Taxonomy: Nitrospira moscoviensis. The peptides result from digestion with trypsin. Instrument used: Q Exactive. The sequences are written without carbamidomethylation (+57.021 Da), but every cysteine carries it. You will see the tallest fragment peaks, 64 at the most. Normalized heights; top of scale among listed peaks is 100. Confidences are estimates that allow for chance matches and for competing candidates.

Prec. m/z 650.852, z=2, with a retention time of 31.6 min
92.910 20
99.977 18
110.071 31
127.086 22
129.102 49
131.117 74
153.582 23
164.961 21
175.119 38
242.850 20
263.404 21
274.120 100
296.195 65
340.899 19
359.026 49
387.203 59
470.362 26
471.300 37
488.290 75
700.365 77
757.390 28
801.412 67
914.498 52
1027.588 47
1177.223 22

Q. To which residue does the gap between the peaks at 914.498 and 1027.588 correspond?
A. The step is 113.090; leucine or isoleucine (L/I) has residue mass 113.084 and matches it.

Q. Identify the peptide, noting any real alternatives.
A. LCLITPDGQKR
How sure: 0.99

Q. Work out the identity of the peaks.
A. y1 175.119, y4 488.290, y6 700.365, y7 801.412, y8 914.498, y9 1027.588, b2 274.120, b3 387.203